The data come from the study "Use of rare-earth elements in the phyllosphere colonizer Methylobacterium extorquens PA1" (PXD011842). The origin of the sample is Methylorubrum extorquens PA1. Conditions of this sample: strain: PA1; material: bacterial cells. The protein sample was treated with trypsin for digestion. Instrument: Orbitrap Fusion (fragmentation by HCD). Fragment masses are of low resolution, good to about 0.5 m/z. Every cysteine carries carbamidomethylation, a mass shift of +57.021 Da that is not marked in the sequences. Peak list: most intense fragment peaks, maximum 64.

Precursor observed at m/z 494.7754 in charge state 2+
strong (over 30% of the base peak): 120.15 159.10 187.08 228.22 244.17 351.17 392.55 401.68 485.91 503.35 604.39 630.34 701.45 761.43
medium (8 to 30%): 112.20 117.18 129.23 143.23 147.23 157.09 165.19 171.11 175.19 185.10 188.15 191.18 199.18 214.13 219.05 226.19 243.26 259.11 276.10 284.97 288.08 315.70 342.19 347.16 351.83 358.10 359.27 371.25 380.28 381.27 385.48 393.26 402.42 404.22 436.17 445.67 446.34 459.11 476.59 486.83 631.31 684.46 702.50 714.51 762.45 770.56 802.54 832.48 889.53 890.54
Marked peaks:
157.09 y1-18
159.10 a2
175.19 y1
187.08 b2
228.22 y2-18
288.08 b3
351.17 y7^2
359.27 y3
401.68 y8^2
446.34 y4
485.91 p-18^2
503.35 y5
604.39 y6
630.34 b7
631.31 b7 13C
701.45 y7
702.50 y7 13C
802.54 y8
Possible peptides:
- SVTPTGSIAR | 99%
Modified residues: none
Molecular formula: C41H73N13O15
Precursor mass error: +1.4 ppm
Backbone bonds with an ion: 7 of 9
Measured neutral mass: 987.536 Da
Order not fixed by the main ion series: S1-V2, I8-A9